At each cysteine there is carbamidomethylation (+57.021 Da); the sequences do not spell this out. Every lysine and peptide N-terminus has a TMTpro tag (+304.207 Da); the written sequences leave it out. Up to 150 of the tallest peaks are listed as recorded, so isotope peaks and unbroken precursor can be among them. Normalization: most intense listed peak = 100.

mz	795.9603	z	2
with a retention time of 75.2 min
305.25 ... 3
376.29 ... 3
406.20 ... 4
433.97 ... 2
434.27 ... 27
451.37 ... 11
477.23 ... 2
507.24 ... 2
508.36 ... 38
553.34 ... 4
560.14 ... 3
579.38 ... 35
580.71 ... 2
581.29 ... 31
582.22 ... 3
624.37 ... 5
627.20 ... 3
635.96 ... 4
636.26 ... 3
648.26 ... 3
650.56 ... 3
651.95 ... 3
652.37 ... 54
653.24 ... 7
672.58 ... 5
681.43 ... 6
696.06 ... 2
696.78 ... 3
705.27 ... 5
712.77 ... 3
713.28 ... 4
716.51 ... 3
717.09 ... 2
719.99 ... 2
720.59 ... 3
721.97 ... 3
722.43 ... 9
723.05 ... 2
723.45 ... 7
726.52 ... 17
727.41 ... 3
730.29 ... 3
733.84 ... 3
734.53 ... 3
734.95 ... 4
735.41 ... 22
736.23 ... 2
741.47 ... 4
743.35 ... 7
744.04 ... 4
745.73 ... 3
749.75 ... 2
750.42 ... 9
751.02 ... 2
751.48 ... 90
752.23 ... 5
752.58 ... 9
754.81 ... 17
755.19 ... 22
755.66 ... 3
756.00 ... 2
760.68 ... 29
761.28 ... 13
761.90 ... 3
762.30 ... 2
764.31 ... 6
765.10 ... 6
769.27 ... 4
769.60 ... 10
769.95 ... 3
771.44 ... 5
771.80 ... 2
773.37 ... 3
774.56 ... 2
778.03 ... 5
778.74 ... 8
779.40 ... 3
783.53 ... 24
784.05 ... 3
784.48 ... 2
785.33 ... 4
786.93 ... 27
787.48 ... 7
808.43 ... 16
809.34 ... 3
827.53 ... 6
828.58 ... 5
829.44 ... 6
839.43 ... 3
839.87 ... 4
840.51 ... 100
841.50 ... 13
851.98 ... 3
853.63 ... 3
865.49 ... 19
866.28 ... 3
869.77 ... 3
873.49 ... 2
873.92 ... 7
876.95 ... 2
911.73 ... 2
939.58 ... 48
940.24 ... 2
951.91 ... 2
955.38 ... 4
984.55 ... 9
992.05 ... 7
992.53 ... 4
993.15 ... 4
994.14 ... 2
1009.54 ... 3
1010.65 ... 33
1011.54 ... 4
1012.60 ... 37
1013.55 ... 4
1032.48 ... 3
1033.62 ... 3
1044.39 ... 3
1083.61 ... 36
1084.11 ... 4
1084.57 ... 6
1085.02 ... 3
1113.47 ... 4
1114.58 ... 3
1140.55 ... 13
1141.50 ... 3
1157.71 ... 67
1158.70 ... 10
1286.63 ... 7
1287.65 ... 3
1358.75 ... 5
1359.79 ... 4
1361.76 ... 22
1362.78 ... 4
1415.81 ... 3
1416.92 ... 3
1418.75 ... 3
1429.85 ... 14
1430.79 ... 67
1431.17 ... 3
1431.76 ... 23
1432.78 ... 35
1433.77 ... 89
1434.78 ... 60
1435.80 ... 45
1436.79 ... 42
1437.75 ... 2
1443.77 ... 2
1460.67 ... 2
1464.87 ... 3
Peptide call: EFAVGGFAGK, probability 99%
Calculated mass: 1589.9063 Da | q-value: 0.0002 | Neutral mass: 1589.906 Da | Order not fixed by the main ion series: none
What each peak is: [(840.51, "y6+"), (751.48, "b4+"), (1157.71, "y9+"), (652.37, "b3+"), (939.58, "y7+"), (508.36, "y2+"), (1012.60, "b7+"), (1083.61, "b8+"), (579.38, "y3+"), (1010.65, "y8+"), (581.29, "b2+"), (434.27, "b1+"), (786.93, "precursor-H2O++"), (783.53, "y5+"), (865.49, "b6+"), (726.52, "y4+"), (808.43, "b5+"), (1140.55, "b9+"), (841.50, "y6+ iso1"), (451.37, "y1+"), (1158.70, "y9+ iso1"), (984.55, "a7+"), (653.24, "b3+ iso1"), (624.37, "a3+"), (406.20, "a1+"), (1013.55, "b7+ iso1"), (553.34, "a2+"), (1011.54, "y8+ iso1"), (809.34, "b5+ iso1"), (1141.50, "b9+ iso1"), (727.41, "y4+ iso1"), (582.22, "b2+ iso1")]

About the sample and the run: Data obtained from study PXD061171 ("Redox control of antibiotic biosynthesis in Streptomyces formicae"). The sample analysed here came from Streptomyces formicae. The sample: material: whole-cell biomass; medium: SFM agar; time: 5 days growth. The protease here was trypsin. Fragmentation: CID; instrument: Orbitrap Eclipse. Low-resolution MS/MS; allow 0.5 m/z on fragment masses.